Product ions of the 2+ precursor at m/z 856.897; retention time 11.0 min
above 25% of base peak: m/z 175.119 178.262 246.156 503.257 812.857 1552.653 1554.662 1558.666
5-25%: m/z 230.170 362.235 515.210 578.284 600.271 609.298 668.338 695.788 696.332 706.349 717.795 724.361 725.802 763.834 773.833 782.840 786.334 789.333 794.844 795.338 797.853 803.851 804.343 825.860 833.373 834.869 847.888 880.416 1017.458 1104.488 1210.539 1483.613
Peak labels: 175.12 [y1] | 246.16 [y2] | 503.26 [y5] | 833.37 [y9] | 1017.46 [y11] | 1104.49 [y12] | 362.24 [b1] | 609.30 [b3] | 696.33 [b4] | 880.42 [b6] | 1210.54 [b10] | 600.27 [y6-H2O] | 668.34 [a4] | 847.89 [precursor-H2O²⁺] | 515.21 [internal-PSASGD]
Best candidate: (tmtpro)-GSC(cam)SPSASGDAGEAR [99%]
PTMs: a TMTpro tag on the N-terminus and carbamidomethylation on C3; Explained intensity: 44%; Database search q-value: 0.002; From protein: Methionine--tRNA ligase, mitochondrial (Mars2, Q499X9); Species: Mus musculus; Measured neutral mass: 1711.779 Da; Termini: one end was not made by the enzyme; Stretches of unproven order: S2-C3, P5-S6, A7-D10, A11-E13

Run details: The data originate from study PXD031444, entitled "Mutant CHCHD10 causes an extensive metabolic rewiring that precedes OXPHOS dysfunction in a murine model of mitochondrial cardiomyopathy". Source species: Mus musculus. Conditions of this sample: material: heart. Peptides were generated by digestion with trypsin. Setup: Orbitrap Fusion Lumos, HCD.